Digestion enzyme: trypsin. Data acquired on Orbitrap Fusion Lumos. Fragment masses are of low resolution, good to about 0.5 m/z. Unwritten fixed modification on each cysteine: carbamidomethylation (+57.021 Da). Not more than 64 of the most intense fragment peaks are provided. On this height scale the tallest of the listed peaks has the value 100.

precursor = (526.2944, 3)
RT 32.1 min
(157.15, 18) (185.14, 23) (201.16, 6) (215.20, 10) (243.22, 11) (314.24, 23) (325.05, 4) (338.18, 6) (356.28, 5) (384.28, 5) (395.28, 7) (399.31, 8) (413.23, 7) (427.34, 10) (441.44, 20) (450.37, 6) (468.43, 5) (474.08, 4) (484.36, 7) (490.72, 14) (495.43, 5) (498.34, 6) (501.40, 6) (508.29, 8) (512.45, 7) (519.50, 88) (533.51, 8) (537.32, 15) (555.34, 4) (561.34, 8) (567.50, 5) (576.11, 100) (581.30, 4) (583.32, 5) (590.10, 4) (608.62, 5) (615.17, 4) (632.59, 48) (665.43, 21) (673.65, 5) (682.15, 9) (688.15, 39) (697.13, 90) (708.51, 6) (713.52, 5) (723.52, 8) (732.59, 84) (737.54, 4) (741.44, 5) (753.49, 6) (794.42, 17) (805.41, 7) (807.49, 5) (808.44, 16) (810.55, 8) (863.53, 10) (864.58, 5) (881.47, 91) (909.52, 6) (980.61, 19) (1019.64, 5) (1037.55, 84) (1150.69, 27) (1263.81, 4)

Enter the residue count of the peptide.
It has 14 residues.

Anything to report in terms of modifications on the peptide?
No modifications to list.

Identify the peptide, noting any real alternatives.
1) LAELLGVSEQSFRK (99%)

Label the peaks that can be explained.
y3 at 450.37, y4 at 537.32, y5 at 665.43, y6 at 794.42, y7 at 881.47, y7++ at 441.44, y8 at 980.61, y8++ at 490.72, y9 at 1037.55, y9++ at 519.50, y10 at 1150.69, y10++ at 576.11, y11 at 1263.81, y11++ at 632.59, y12++ at 697.13, y13++ at 732.59, b2 at 185.14, b3 at 314.24, b4 at 427.34, y12-H2O++ at 688.15, y13-H2O++ at 723.52, b11-H2O++ at 555.34, a2 at 157.15, a4 at 399.31

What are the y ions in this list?
y3, y4, y5, y6, y7, y8, y9, y10, y11, y12 and y13.

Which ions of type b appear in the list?
b2, b3 and b4.

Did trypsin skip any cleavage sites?
Missed cleavages: 1; C-terminal to R13.